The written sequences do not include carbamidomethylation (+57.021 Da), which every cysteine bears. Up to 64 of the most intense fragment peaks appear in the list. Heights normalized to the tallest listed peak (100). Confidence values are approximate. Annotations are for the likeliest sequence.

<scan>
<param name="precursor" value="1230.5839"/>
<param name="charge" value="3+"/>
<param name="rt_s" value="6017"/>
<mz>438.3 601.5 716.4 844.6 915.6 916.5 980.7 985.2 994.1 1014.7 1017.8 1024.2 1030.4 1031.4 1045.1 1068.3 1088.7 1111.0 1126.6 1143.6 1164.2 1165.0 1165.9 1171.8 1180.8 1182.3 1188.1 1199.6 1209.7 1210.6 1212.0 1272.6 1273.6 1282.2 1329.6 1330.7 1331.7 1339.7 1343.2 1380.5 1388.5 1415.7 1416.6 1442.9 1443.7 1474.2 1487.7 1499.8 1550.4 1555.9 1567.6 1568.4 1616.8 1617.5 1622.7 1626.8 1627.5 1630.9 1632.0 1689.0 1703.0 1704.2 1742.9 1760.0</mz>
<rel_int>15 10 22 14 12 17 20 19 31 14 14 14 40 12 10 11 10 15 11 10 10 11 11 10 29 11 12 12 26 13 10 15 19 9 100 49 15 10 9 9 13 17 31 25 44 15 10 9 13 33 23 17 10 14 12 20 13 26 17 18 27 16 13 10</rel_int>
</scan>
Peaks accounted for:
mz,ion
438.3,y4
716.4,y6
844.6,y7
915.6,y8
994.1,b17^2+
1014.7,y9
1030.4,y18^2+
1068.3,b18^2+
1126.6,y29^3+ or y10-NH3
1143.6,y10
1164.2,y30^3+
1209.7,b21^2+
1272.6,y11
1329.6,y12
1330.7,y12 13C
1388.5,b24^2+
1442.9,y13
1499.8,b13-NH3
1555.9,y14
1567.6,y27^2+
1626.8,b28^2+
1689.0,y29^2+
1703.0,y15
1742.9,b15-H2O
Candidates, best first:
  EAIN(+0.98)QGMDEELERDEKVFLLGEEVAQYDGAYK: 45%
  EAINQGMDEELERDEKVFLLGEEVAQYDGAYK selected as M+1: 25%
  EAINQ(+0.98)GMDEELERDEKVFLLGEEVAQYDGAYK: 5%
  EAINQGMDEELER(+0.98)DEKVFLLGEEVAQYDGAYK: 5%
Species: Mus musculus
Precursor neutral mass: 3688.730 Da

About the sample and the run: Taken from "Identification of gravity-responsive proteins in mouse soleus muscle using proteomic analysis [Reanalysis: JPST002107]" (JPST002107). Biological source: Mus musculus. Cleaved with trypsin. Instrument: LTQ Orbitrap Elite; fragmentation: CID. Fragments were measured at unit resolution, so match them within 0.5 m/z.